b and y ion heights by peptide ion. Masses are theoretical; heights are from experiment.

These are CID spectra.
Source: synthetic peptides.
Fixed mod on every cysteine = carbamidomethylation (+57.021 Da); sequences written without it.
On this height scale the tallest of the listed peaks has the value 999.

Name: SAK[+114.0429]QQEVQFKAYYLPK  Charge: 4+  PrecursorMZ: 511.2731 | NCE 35
159.076(30) b2
201.111(10) b3++
244.166(20) y2
265.140(50) b4++
329.169(40) b5++
357.250(10) y3
377.710(10) y6++
386.550(20) y9+++
393.691(90) b6++
401.214(40) b3
419.573(30) y10+++
430.226(20) b10+++
441.758(10) y7++
443.225(50) b7++
453.905(20) b11+++
462.587(10) y11+++
515.292(10) y8++
520.313(20) y4
529.273(30) b4
547.959(60) y13+++
579.321(140) y9++
600.309(10) b14+++
628.856(999) y10++
632.660(10) b15+++
652.351(30) y15+++
657.331(20) b5
680.354(20) b11++
683.376(10) y5
693.377(190) y11++
754.413(20) y6
757.406(100) y12++
786.374(20) b6

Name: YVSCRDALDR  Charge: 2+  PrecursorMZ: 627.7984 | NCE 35
263.139(50) b2
290.146(30) y2
350.171(10) b3
373.201(10) y6++
403.230(40) y3
453.217(40) y7++
474.267(789) y4
496.733(70) y8++
546.267(40) y9++
589.294(130) y5
666.303(60) b5
781.330(859) b6
852.367(50) b7
965.451(90) b8
992.458(10) y8
1080.478(999) b9

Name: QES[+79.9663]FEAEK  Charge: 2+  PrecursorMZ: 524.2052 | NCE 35
258.108(50) b2
276.155(60) y2
312.155(10) y5++
347.193(170) y3
395.655(10) y6++
425.107(40) b3
460.176(40) y7++
476.235(999) y4
572.175(20) b4
623.304(40) y5
790.302(60) y6
901.298(20) b7

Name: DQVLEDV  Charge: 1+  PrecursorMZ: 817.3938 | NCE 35
244.093(90) b2
343.161(340) b3
362.156(20) y3
456.245(430) b4
475.240(210) y4
574.308(200) y5
585.288(999) b5
700.315(999) b6
702.367(50) y6

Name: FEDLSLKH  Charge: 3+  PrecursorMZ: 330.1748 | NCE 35
156.077(130) y1
199.132(20) y3++
242.648(40) y4++
277.118(230) b2
284.172(30) y2
299.190(889) y5++
356.703(949) y6++
392.145(310) b3
397.256(70) y3
421.224(999) y7++
484.288(120) y4
505.229(20) b4
597.372(20) y5

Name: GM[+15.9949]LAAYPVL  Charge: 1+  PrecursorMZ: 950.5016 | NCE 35
328.223(40) y3
460.222(40) b5
491.286(130) y4
562.324(30) y5
623.286(999) b6
633.361(10) y6
720.339(50) b7
746.445(60) y7
819.407(420) b8

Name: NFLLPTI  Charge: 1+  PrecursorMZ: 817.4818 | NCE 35
262.119(80) b2
330.202(619) y3
375.203(999) b3
443.286(240) y4
488.287(919) b4
556.370(70) y5
585.340(40) b5
686.387(370) b6
703.439(70) y6

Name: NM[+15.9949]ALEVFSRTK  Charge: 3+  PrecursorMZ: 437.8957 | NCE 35
262.086(233) b2
319.685(82) y5++
333.123(27) b3
369.219(192) y6++
404.262(14) y3
490.282(766) y8++
491.294(123) y4
525.801(999) y9++
575.249(68) b5
599.318(233) y10++
638.362(68) y5
674.318(27) b6
737.430(14) y6

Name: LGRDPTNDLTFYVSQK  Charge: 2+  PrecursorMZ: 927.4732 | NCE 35
275.171(10) y2
327.214(80) b3
362.203(230) y3
442.241(450) b4
461.272(160) y4
539.294(10) b5
542.275(30) b10++
550.785(30) y9++
607.806(70) y10++
615.809(110) b11++
624.335(330) y5
640.341(90) b6
697.341(140) b12++
746.875(80) b13++
754.384(120) b7
764.370(10) y13++
771.404(250) y6
790.391(50) b14++
842.420(50) y14++
854.420(80) b15++
869.411(999) b8
870.931(160) y15++
872.451(260) y7
982.495(260) b9
985.535(699) y8
1083.543(280) b10
1100.562(120) y9
1214.605(70) y10
1230.611(559) b11
1393.675(569) b12
1412.706(789) y12
1492.743(799) b13
1527.733(70) y13
1579.775(160) b14
1707.834(150) b15

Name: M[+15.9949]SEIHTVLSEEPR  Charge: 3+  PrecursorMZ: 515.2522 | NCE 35
175.119(34) y1
201.111(34) y3++
235.075(102) b2
272.172(576) y2
307.634(17) b5++
309.148(186) y5++
358.158(169) b6++
364.117(85) b3
365.690(203) y6++
401.214(237) y3
407.692(372) b7++
415.224(68) y7++
464.234(254) b8++
465.748(51) y8++
477.201(34) b4
507.750(85) b9++
530.257(322) y4
534.278(34) y9++
572.271(68) b10++
590.820(152) y10++
614.260(85) b5
617.289(999) y5
636.792(220) b11++
655.341(186) y11++
698.857(322) y12++
715.308(68) b6
730.373(847) y6
814.376(271) b7
829.441(68) y7
927.460(102) b8
930.489(34) y8